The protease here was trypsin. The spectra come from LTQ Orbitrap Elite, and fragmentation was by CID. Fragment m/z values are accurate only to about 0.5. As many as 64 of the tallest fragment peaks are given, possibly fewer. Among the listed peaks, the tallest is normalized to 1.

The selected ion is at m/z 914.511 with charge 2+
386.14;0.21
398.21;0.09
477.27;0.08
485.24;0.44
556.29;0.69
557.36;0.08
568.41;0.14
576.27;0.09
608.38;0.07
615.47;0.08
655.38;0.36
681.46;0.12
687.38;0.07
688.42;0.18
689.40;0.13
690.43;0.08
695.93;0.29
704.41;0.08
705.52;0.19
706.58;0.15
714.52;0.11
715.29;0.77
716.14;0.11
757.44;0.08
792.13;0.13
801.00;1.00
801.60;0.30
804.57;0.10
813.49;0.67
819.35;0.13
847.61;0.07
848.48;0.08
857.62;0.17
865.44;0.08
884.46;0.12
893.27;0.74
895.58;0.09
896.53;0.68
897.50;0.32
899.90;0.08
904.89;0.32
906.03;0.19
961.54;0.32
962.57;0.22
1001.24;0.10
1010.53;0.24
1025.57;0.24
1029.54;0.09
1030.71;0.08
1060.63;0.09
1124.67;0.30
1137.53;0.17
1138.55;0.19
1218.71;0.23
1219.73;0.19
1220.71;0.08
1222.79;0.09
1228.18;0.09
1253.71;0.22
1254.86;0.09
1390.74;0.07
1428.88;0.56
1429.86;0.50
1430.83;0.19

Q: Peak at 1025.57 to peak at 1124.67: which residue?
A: Peak-to-peak difference 99.10; matches valine (V), residue mass 99.07.

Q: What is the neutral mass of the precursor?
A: Using (m/z − 1.00728) × 2, the mass is 1827.007 Da.

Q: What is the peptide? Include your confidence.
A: [Carbamyl]-AIPLHEVEPIEAITPR 85%; else anything else 15%

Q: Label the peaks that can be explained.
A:
ion	m/z
y14++	801.00
y8+	896.53
y8+ isotope	897.50
y10+	1124.67
y12++	695.93
y9+	1025.57
y11+	1253.71
y15++	857.62
y11+ isotope	1254.86
b9+	1029.54
b6+	704.41
y15-H2O++	848.48
y12+	1390.74

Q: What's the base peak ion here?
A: The identity of the m/z 801.00 peak is y14++: the last 14 residues (PLHEVEPIEAITPR), charge 2+.

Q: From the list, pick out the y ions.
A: y8, y9, y10, y11, y12, y14 and y15.

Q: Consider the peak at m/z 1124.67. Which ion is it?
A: m/z 1124.67 is assigned as y10+, that is, the last 10 residues (VEPIEAITPR), charge 1+.